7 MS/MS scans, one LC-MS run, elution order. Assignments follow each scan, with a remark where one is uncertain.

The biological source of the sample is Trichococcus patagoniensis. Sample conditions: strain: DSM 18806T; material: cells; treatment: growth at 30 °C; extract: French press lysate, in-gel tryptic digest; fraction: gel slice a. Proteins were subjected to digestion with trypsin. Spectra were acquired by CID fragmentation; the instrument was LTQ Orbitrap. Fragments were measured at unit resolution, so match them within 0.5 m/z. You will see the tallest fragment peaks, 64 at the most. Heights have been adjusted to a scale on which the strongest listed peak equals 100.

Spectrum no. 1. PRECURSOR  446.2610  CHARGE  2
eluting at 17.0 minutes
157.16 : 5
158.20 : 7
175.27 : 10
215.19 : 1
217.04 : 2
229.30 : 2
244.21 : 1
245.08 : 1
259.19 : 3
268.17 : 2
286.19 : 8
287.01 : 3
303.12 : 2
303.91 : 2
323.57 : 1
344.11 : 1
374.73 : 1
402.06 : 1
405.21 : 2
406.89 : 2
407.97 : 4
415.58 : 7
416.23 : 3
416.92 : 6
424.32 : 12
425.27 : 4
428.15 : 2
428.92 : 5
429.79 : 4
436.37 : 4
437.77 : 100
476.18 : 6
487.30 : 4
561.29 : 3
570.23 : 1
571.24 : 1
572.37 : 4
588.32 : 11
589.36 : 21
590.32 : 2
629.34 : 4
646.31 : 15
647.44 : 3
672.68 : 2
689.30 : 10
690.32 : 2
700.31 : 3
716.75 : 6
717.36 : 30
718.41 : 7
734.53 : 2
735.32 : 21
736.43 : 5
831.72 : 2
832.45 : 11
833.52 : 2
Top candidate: RFTALGAR
Posterior probability: 0.99
Not ruled out: none in contention
Precursor mass error: -1.3 ppm
Explained intensity: 42%
Fragment annotation: y1 at 175.27, y3 at 303.12, y4 at 416.23, y5 at 487.30, y6 at 588.32, y7 at 735.32, b3 at 405.21, b4 at 476.18, b5 at 589.36, b6 at 646.31, b7 at 717.36, y1-H2O at 157.16, b5-NH3 at 572.37, b6-NH3 at 629.34, b7-NH3 at 700.31, a5 at 561.29, a7 at 689.30, b5 isotope at 590.32, b6 isotope at 647.44, y7 isotope at 736.43

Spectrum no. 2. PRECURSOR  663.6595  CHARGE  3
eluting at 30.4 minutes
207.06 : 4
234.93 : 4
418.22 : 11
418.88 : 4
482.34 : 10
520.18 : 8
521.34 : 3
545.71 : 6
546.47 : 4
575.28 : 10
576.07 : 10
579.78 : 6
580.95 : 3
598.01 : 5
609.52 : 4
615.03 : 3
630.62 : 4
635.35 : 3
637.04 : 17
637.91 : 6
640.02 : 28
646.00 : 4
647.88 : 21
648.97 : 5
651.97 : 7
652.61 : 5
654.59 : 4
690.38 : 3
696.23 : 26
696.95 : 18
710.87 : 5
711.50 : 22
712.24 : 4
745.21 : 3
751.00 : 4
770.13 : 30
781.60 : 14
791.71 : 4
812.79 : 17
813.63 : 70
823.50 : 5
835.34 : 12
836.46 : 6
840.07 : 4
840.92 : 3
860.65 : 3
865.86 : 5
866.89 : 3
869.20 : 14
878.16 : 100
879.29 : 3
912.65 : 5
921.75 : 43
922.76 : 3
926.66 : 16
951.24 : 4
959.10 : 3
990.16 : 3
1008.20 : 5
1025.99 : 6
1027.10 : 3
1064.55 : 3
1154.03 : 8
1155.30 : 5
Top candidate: FSESFIEGEKPEGTYIR
Posterior probability: 0.99
Not ruled out: none in contention
Precursor mass error: +2.0 ppm
Explained intensity: 57%
Fragment annotation: y5 at 609.52, y7 at 835.34, y7 2+ at 418.22, y8 2+ at 482.34, y10 2+ at 575.28, y11 2+ at 640.02, y12 2+ at 696.23, y14 2+ at 813.63, y15 2+ at 878.16, y16 2+ at 921.75, b6 at 711.50, y15-H2O 2+ at 869.20, a2 at 207.06, y13 2+ or b14 2+ at 770.13, y7 isotope at 836.46

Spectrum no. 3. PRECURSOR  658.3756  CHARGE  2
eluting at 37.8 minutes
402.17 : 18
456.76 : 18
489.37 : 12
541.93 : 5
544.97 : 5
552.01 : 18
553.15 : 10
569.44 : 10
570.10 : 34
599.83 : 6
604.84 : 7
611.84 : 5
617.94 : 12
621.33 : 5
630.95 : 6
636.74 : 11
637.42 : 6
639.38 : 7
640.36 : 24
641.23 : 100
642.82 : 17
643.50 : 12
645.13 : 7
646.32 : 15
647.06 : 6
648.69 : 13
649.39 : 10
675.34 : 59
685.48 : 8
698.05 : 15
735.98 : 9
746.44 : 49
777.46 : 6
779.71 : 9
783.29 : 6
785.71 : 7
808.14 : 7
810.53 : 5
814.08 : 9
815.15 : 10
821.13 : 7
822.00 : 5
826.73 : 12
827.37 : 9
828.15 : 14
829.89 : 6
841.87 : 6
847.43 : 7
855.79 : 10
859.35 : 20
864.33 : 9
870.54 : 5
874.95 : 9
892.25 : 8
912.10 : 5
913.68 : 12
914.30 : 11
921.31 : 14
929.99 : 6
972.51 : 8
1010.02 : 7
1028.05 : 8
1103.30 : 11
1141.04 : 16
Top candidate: LVMLLAGESNIR
Posterior probability: 0.99
Not ruled out: none in contention
Precursor mass error: +2.8 ppm
Explained intensity: 44%
Fragment annotation: y3 at 402.17, y5 at 617.94, y6 at 675.34, y7 at 746.44, y8 at 859.35, y9 at 972.51, y10 at 1103.30, b5 at 570.10, b6 at 641.23, b8 at 827.37, b9 at 914.30, b5-H2O or y10 2+ at 552.01, parent-H2O 2+ at 649.39

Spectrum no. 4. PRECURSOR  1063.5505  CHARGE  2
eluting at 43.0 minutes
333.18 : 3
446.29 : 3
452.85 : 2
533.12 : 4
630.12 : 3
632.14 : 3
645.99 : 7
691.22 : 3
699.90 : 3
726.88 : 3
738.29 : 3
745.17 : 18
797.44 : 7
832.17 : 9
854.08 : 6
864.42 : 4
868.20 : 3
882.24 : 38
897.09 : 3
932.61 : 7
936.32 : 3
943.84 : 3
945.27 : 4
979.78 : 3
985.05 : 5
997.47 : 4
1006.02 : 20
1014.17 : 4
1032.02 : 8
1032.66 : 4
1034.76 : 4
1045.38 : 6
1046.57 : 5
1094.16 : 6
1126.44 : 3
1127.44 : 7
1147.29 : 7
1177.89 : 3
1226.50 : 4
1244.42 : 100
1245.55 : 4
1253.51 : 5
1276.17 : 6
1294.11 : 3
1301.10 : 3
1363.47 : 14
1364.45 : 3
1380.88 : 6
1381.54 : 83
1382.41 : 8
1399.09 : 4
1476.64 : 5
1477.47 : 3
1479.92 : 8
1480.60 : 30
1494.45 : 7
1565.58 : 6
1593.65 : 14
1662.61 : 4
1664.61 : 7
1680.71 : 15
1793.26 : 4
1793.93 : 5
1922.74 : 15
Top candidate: DFAGAALVHPDSISLADLEGK
Posterior probability: 0.99
Not ruled out: none in contention
Precursor mass error: +8.1 ppm
Explained intensity: 76%
Fragment annotation: y4 at 446.29, y6 at 632.14, y8 at 832.17, y9 at 945.27, y11 at 1147.29, y12 at 1244.42, y13 at 1381.54, y14 at 1480.60, y15 at 1593.65, y15 2+ at 797.44, y16 at 1664.61, y17 2+ at 868.20, y20 2+ at 1006.02, b6 at 533.12, b7 at 645.99, b9 at 882.24, b11 at 1094.16, b15 at 1494.45, b16 at 1565.58, b17 at 1680.71, b19 at 1922.74, y12-H2O at 1226.50, b9-H2O at 864.42, b15-H2O at 1476.64, b17-H2O at 1662.61, y7 or b8 at 745.17, b14-H2O or y13-H2O at 1363.47, y12 isotope at 1245.55, y13 isotope at 1382.41, b15-H2O isotope at 1477.47

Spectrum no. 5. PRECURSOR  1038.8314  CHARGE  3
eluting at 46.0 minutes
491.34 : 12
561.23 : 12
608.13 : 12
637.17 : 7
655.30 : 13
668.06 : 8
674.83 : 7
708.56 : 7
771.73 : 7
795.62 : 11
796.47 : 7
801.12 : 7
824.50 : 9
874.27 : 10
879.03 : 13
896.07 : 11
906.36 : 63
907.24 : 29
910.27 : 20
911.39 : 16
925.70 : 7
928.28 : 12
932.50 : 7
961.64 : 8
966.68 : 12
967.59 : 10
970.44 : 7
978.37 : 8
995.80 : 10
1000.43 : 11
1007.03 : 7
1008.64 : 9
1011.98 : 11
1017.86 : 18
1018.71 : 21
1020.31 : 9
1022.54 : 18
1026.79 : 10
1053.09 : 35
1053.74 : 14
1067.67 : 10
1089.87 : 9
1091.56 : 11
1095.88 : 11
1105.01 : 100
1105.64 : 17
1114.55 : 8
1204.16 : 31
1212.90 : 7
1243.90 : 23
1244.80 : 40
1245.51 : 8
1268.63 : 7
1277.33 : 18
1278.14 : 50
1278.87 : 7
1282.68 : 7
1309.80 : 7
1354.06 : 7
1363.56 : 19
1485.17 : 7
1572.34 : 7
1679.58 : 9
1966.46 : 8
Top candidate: VVRDEEGFPIDYVVEGEQFPTFGNNEK
Posterior probability: 0.90
Not ruled out: none in contention
Precursor mass error: +3.4 ppm
Explained intensity: 39%
Fragment annotation: y5 at 561.23, y8 at 906.36, y9 at 1053.09, b8 at 932.50, b15 2+ at 874.27, b19 2+ at 1105.01, b21 2+ at 1204.16, b24 2+ at 1363.56, b26 2+ at 1485.17, b14-H2O 2+ at 801.12, b18-H2O 2+ at 1022.54, b19-H2O 2+ at 1095.88, b22-H2O 2+ at 1268.63, b24-H2O 2+ at 1354.06, a10 at 1114.55, y8 isotope at 907.24

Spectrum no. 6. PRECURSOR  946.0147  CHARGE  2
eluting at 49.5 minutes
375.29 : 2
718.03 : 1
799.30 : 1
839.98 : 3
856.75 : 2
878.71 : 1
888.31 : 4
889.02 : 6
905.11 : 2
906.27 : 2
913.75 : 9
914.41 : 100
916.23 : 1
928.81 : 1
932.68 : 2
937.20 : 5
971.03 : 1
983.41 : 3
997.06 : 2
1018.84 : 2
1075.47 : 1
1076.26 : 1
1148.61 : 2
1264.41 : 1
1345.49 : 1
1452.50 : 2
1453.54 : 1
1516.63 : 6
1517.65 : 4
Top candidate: DIFSM(ox)GARPIAILDSLR
Posterior probability: 0.60
Not ruled out: none in contention
Fragment annotation: y3 at 375.29, y16 2+ at 888.31, b14 at 1516.63, parent-H2O 2+ at 937.20, b14 isotope at 1517.65

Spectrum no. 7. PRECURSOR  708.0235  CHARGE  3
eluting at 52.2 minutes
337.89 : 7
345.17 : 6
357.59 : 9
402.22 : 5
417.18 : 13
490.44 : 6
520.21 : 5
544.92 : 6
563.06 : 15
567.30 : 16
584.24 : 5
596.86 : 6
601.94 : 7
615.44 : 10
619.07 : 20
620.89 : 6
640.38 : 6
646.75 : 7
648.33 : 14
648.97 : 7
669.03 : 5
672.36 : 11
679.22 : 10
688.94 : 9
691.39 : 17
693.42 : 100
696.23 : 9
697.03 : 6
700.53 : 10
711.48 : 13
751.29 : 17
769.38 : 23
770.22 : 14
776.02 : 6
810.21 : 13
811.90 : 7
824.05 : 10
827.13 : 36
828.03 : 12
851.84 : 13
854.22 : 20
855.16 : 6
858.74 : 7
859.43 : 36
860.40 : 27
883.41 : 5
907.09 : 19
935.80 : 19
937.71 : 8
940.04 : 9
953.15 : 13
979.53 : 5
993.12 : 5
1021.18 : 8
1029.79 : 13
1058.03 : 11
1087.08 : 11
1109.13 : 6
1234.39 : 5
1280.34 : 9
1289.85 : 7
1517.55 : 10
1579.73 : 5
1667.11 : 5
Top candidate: QDILDEIENVEWLHPSGK
Posterior probability: 0.90
Not ruled out: none in contention
Precursor mass error: +5.1 ppm
Explained intensity: 16%
Fragment annotation: y11 2+ at 648.33, y13 2+ at 769.38, y14 2+ at 827.13, y15 2+ at 883.41, y16 2+ at 940.04, b5-H2O at 567.30, b13-H2O at 1579.73, b17-H2O 2+ at 979.53, b6-H2O or y12-H2O 2+ at 696.23